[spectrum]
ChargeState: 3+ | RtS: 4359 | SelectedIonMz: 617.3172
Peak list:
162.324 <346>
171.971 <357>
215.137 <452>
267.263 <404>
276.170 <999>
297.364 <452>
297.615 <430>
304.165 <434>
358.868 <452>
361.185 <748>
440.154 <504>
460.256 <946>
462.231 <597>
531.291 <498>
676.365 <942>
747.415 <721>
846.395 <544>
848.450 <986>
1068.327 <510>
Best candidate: [Carbamidomethyl]-VFGVAPGSTETATLEASR - 40%
Neutral mass: 1848.930 Da
Fragment annotation: a2+ 276.170 | y8+ 848.450 | b4+ 460.256 | y6+ 676.365 | b3+ 361.185 | y4+ 462.231 | b5+ 531.291 | TL internal 215.137 | b2+ 304.165

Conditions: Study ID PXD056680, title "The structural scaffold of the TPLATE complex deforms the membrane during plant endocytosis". Organism: Arabidopsis thaliana. Purified TPLATE complex crosslinked with DSSO in solution, reduced, alkylated, Trypsin/LysC digested; nanoLC on 50 cm μPAC C18 column, Orbitrap Fusion Lumos data-dependent acquisition with stepped HCD. The digesting enzyme was trypsin.